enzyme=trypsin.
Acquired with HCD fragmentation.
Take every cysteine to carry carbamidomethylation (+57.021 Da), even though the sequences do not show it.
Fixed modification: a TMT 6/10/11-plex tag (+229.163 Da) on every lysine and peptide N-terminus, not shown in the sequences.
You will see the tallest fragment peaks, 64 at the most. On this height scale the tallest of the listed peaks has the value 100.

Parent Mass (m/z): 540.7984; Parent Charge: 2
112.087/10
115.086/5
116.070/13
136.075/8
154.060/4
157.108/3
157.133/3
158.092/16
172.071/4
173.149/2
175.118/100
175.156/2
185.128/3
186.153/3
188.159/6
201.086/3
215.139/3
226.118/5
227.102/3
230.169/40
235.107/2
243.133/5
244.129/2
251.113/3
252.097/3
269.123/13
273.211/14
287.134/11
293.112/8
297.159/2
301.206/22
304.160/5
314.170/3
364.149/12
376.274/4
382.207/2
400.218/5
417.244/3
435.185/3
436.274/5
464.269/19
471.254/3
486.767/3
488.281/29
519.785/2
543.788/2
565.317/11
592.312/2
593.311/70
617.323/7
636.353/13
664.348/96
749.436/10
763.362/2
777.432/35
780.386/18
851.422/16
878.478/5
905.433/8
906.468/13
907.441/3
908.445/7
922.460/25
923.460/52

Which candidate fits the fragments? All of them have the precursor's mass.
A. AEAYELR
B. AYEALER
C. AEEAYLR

Option B. Matched b and y ions by option: 6 for A, 12 for B and 4 for C.

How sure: 99%
Peak labels:
| m/z | ion |
|---|---|
| 175.12 | y1 |
| 664.35 | b4 |
| 593.31 | b3 |
| 230.17 | whole tag |
| 777.43 | b5 |
| 488.28 | y4 |
| 301.21 | b1 |
| 464.27 | b2 |
| 780.39 | y6 |
| 158.09 | y1-NH3 |
| 273.21 | a1 |
| 906.47 | b6 |
| 636.35 | a4 |
| 364.15 | int. YEA |
| 565.32 | a3 |
| 287.13 | y2-NH3 |
| 749.44 | a5 |
| 112.09 | immonium R-NH3 |
| 293.11 | int. YE |
| 136.08 | immonium Y |
| 617.32 | y5 |
| 304.16 | y2 |
| 400.22 | y3-NH3 |
| 436.27 | a2 |
| 243.13 | int. LE |
| 878.48 | a6 |
| 417.24 | y3 |
| 471.25 | y4-NH3 |
| 157.11 | y1-H2O |
| 201.09 | int. EA |
| 314.17 | int. EAL |
| 157.13 | int. AL-CO |
| 215.14 | int. LE-CO |
| 185.13 | int. AL |
| 763.36 | y6-NH3 |